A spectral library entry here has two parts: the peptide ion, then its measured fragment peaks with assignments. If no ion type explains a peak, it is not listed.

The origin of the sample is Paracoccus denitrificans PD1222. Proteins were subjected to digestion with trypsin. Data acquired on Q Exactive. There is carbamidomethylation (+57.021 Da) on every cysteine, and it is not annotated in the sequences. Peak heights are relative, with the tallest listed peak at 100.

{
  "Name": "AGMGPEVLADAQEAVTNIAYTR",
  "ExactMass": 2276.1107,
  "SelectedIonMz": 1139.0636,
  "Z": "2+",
  "masses": [175.119, 199.107, 227.103, 276.167, 284.124, 317.130, 326.171, 383.193, 415.166, 439.226, 493.245, 510.267, 515.226, 525.213, 543.220, 614.299, 623.354, 642.291, 727.385, 755.378, 808.399, 826.413, 838.443, 923.433, 937.518, 941.438, 1008.548, 1248.630, 1265.648, 1336.687, 1434.697, 1451.715, 1505.725, 1522.750, 1635.838, 1734.905, 1961.000],
  "heights": [13, 4, 22, 16, 17, 5, 26, 15, 5, 20, 4, 43, 3, 15, 13, 21, 9, 32, 9, 19, 5, 9, 47, 4, 24, 10, 33, 6, 39, 51, 4, 69, 4, 100, 94, 20, 5],
  "ion": ["y1", "int PE-CO", "int PE", "y2", "int GPE", "b4", "int PEV", "int GPEV", "int MGPE", "y3", "y4-NH3", "y4", "a6", "b6-H2O", "b6", "a7", "y5", "b7", "a8", "b8", "b9-H2O", "b9", "y7", "b10-H2O", "y8", "b10", "y9", "y11-NH3", "y11", "y12", "y13-NH3", "y13", "y14-NH3", "y14", "y15", "y16", "y18"]
}
Estimated probability: 0.99

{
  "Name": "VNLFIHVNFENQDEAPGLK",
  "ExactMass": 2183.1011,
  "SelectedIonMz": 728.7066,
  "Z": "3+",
  "masses": [186.124, 197.092, 214.119, 268.166, 327.204, 375.202, 398.220, 414.271, 485.309, 614.358, 664.343, 724.418, 840.416, 857.446, 954.465, 971.483, 1100.522, 1361.625],
  "heights": [19, 19, 99, 12, 17, 27, 16, 100, 28, 22, 46, 13, 6, 16, 7, 14, 7, 7],
  "ion": ["a2", "b2-NH3", "b2", "int PGL", "b3", "int NLF", "int FIH", "y4", "y5", "y6", "b11^2", "b6", "y8-NH3", "y8", "y9-NH3", "y9", "y10", "y12"]
}
Estimated probability: 0.99

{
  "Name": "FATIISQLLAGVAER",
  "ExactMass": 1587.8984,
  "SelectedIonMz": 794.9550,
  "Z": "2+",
  "masses": [120.081, 175.119, 187.145, 215.139, 219.113, 302.149, 320.161, 375.199, 405.250, 415.235, 433.245, 531.287, 602.328, 715.409, 828.490, 956.552, 1043.589, 1156.666],
  "heights": [37, 30, 8, 10, 24, 39, 42, 10, 7, 30, 12, 18, 25, 33, 35, 28, 100, 53],
  "ion": ["immonium F", "y1", "int TI-CO", "int TI", "b2", "b3-H2O", "b3", "y3", "a4", "b4-H2O", "b4", "y5", "y6", "y7", "y8", "y9", "y10", "y11"]
}
Estimated probability: 0.99

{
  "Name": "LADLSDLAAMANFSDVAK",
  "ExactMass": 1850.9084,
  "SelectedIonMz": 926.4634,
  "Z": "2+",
  "masses": [129.103, 147.113, 157.134, 185.129, 201.124, 218.150, 229.119, 298.141, 300.156, 316.151, 317.219, 371.194, 385.246, 387.190, 413.240, 429.234, 431.178, 432.246, 482.262, 500.272, 519.280, 587.307, 597.292, 615.297, 666.344, 728.382, 780.388, 799.414, 851.430, 870.455, 982.466, 1053.504, 1124.543, 1237.629, 1352.666, 1439.687, 1667.787],
  "heights": [4, 8, 13, 17, 17, 12, 13, 8, 100, 22, 10, 3, 17, 18, 11, 4, 8, 11, 3, 11, 16, 8, 14, 27, 14, 7, 26, 4, 35, 4, 43, 65, 62, 19, 15, 26, 3],
  "ion": ["y1-H2O", "y1", "a2", "b2", "y2-NH3", "y2", "int DL", "int DLS-H2O", "b3", "int DLS", "y3", "int DLAA", "a4", "int ADLS", "b4", "int LSDL", "int DLSD", "y4", "b5-H2O", "b5", "y5", "a6", "b6-H2O", "b6", "y6", "b7", "y7", "b8", "y8", "b9", "y9", "y10", "y11", "y12", "y13", "y14", "y16"]
}
Estimated probability: 0.99

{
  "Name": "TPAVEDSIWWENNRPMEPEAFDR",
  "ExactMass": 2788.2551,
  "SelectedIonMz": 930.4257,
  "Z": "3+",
  "masses": [199.108, 229.118, 242.150, 252.134, 268.166, 270.145, 341.219, 351.203, 369.214, 397.209, 470.263, 480.244, 498.257, 508.252, 512.235, 613.282, 681.312, 682.305, 700.315, 734.346, 738.338, 795.387, 802.859, 895.900, 924.423, 980.426, 988.940, 1045.484, 1088.999, 1091.482, 1138.009, 1146.510, 1202.030, 1202.528, 1211.036, 1260.574, 1296.094, 1344.614],
  "heights": [48, 5, 10, 18, 17, 91, 22, 9, 31, 10, 4, 5, 11, 14, 10, 10, 4, 7, 6, 22, 15, 6, 12, 31, 6, 3, 65, 21, 48, 15, 5, 48, 11, 20, 100, 52, 51, 5],
  "ion": ["b2", "int VE", "a3", "b3-H2O", "int PAV", "b3", "a4", "b4-H2O", "b4", "int PAVE", "a5", "b5-H2O", "b5", "y4", "int PAVED", "b6", "y11^2", "b7-H2O", "b7", "y6", "y12^2", "b8-H2O", "y13^2", "y14^2", "precursor-H2O^3", "y15-NH3^2", "y15^2", "y16^2", "y17^2", "y9", "y18-NH3^2", "y18^2", "y19-H2O^2", "y19-NH3^2", "y19^2", "y20^2", "y21^2", "y22^2"]
}
Estimated probability: 0.99

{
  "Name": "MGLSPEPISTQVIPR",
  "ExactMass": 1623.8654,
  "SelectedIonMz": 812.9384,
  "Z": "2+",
  "masses": [173.129, 175.119, 183.112, 183.150, 185.092, 189.070, 199.108, 201.123, 211.145, 227.103, 240.134, 258.146, 272.172, 302.154, 314.135, 361.188, 371.174, 385.256, 389.185, 484.324, 505.804, 612.386, 615.279, 618.851, 662.365, 713.428, 800.466, 913.552, 1010.600, 1139.641, 1236.696],
  "heights": [10, 13, 4, 10, 5, 26, 16, 16, 4, 33, 5, 17, 33, 29, 12, 9, 17, 9, 24, 3, 32, 4, 4, 13, 4, 3, 29, 4, 97, 9, 100],
  "ion": ["int LS-CO", "y1", "int LS-H2O", "int PI-CO", "int SP", "b2", "int PE-CO", "int LS", "int PI", "int PE", "int GLS-H2O", "int GLS", "y2", "b3", "int SPE", "a4", "b4-H2O", "y3", "b4", "y4", "y9^2", "y5", "b6", "y11^2", "y12^2", "y6", "y7", "y8", "y9", "y10", "y11"]
}
Estimated probability: 0.99